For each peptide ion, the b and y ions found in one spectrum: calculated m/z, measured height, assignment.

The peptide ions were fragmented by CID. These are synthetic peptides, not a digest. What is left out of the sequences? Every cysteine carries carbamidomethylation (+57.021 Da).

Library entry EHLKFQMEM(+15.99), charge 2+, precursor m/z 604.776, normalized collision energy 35
1. 254.648 : 1 "b4++"
2. 267.109 : 38 "b2"
3. 295.096 : 33 "y2"
4. 328.182 : 2 "b5++"
5. 380.193 : 53 "b3"
6. 392.211 : 3 "b6++"
7. 415.183 : 2 "y6++"
8. 426.136 : 72 "y3"
9. 471.725 : 3 "y7++"
10. 508.288 : 27 "b4"
11. 522.253 : 45 "b8++"
12. 540.254 : 81 "y8++"
13. 554.195 : 25 "y4"
14. 655.356 : 12 "b5"
15. 701.263 : 66 "y5"
16. 783.415 : 38 "b6"
17. 829.358 : 100 "y6"
18. 914.455 : 21 "b7"
19. 942.442 : 100 "y7"
20. 1043.498 : 48 "b8"
21. 1079.501 : 1 "y8"

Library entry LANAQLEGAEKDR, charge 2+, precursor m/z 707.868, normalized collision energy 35
1. 290.146 : 8 "y2"
2. 299.171 : 11 "b3"
3. 338.175 : 1 "y6++"
4. 370.208 : 12 "b4"
5. 402.696 : 1 "y7++"
6. 418.241 : 20 "y3"
7. 459.238 : 1 "y8++"
8. 498.267 : 11 "b5"
9. 523.267 : 9 "y9++"
10. 547.283 : 21 "y4"
11. 558.786 : 20 "y10++"
12. 563.299 : 1 "b11++"
13. 611.351 : 10 "b6"
14. 615.807 : 91 "y11++"
15. 618.321 : 14 "y5"
16. 651.326 : 35 "y12++"
17. 675.342 : 100 "y6"
18. 740.394 : 7 "b7"
19. 797.415 : 2 "b8"
20. 804.385 : 83 "y7"
21. 868.452 : 4 "b9"
22. 917.469 : 91 "y8"
23. 997.495 : 7 "b10"
24. 1045.527 : 43 "y9"
25. 1116.564 : 17 "y10"
26. 1125.590 : 1 "b11"
27. 1230.607 : 7 "y11"
28. 1240.617 : 29 "b12"
29. 1301.644 : 1 "y12"

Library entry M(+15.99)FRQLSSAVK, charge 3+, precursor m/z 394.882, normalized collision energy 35
1. 147.113 : 8 "y1"
2. 159.113 : 1 "y3++"
3. 202.629 : 5 "y4++"
4. 226.110 : 2 "b3++"
5. 246.145 : 12 "y5++"
6. 246.181 : 12 "y2"
7. 290.139 : 24 "b4++"
8. 295.111 : 5 "b2"
9. 302.687 : 4 "y6++"
10. 317.218 : 10 "y3"
11. 346.681 : 44 "b5++"
12. 366.716 : 3 "y7++"
13. 404.250 : 42 "y4"
14. 433.713 : 3 "b7++"
15. 444.767 : 31 "y8++"
16. 451.212 : 6 "b3"
17. 469.232 : 6 "b8++"
18. 491.282 : 100 "y5"
19. 518.301 : 32 "y9++"
20. 518.766 : 22 "b9++"
21. 579.271 : 20 "b4"
22. 604.366 : 11 "y6"
23. 692.355 : 5 "b5"
24. 732.425 : 1 "y7"
25. 779.387 : 1 "b6"
26. 866.419 : 1 "b7"
27. 937.456 : 2 "b8"

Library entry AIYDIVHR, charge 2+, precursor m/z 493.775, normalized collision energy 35
1. 175.119 : 14 "y1"
2. 185.128 : 14 "b2"
3. 312.178 : 15 "y2"
4. 320.182 : 2 "y5++"
5. 348.192 : 13 "b3"
6. 401.714 : 100 "y6++"
7. 411.246 : 27 "y3"
8. 458.256 : 15 "y7++"
9. 463.219 : 29 "b4"
10. 524.330 : 23 "y4"
11. 576.303 : 7 "b5"
12. 639.357 : 41 "y5"
13. 675.371 : 6 "b6"
14. 802.421 : 66 "y6"
15. 812.430 : 13 "b7"
16. 915.505 : 1 "y7"